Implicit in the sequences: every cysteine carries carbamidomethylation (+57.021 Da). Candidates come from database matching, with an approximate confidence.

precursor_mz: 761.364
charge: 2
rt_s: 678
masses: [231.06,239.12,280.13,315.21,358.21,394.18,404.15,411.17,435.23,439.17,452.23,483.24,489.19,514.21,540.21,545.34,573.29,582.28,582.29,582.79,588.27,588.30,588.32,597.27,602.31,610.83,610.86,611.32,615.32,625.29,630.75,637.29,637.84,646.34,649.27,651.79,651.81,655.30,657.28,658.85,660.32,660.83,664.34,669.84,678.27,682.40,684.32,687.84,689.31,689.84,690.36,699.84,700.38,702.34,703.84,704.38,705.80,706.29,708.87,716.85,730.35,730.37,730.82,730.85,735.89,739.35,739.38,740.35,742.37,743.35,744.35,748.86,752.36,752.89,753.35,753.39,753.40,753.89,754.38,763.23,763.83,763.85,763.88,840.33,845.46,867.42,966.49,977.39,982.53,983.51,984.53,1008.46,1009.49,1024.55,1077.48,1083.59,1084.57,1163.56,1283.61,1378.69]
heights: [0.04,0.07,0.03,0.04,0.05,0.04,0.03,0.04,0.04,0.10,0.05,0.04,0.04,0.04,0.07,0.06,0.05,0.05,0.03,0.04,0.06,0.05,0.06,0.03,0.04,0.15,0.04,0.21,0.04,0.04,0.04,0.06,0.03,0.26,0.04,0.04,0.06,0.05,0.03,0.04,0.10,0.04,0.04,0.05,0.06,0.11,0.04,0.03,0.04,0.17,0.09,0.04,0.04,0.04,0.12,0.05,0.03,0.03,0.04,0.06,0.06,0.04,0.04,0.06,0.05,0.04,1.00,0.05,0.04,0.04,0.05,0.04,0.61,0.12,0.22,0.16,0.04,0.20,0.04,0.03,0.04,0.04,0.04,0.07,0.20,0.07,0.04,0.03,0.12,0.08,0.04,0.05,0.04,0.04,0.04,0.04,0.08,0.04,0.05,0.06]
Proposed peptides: {"DDAHTHYHTVIGR": "99%"}
Mods: none
Molecular formula: C65H96N22O21
Explained intensity: 27%
Measured neutral mass: 1520.713 Da
Order not fixed by the main ion series: T9-R13
Peak labels: 231.06 = b2, 439.17 = b4, 489.19 = b8²⁺, 540.21 = b5, 545.34 = y5, 602.31 = y10-NH3²⁺, 610.83 = y10²⁺, 646.34 = y11²⁺, 682.40 = y6, 703.84 = y12²⁺, 752.36 = p-H2O²⁺, 840.33 = b7, 845.46 = y7, 977.39 = b8, 982.53 = y8, 1083.59 = y9

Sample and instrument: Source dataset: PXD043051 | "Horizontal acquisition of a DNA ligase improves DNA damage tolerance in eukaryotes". Biological source: Adineta vaga. Conditions of this sample: material: whole animal soluble protein extract. Protease used: trypsin. The peptides were measured on timsTOF Pro.